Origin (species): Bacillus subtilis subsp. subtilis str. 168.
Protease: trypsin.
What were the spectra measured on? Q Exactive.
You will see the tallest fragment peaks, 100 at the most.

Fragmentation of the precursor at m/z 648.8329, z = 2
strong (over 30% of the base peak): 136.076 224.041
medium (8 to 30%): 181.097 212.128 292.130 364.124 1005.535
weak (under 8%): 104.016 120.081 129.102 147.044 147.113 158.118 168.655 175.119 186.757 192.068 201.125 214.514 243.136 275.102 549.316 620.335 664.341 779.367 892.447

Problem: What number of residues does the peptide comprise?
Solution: The peptide has 10 residues.

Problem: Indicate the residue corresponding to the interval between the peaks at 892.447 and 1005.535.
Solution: Observed 113.088, residue mass 113.084, matched to leucine or isoleucine (L/I).

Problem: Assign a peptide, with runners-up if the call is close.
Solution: YQIIDDFNLR
Conf.: near certain

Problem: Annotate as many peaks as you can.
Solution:
ion	m/z
y1	175.119
y4	549.316
y5	664.341
y6	779.367
y7	892.447
y8	1005.535
b2	292.130
b2-NH3	275.102
imm F	120.081
imm Y	136.076

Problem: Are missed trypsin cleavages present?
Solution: No site was missed.

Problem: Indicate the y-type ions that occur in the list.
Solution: y1, y4, y5, y6, y7 and y8.

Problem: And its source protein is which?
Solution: SPbeta prophage-derived uncharacterized protein YopR (yopR, O34558), residues 281 to 290.

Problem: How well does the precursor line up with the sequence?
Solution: Error in ppm: +0.2 (calculated m/z 648.8328).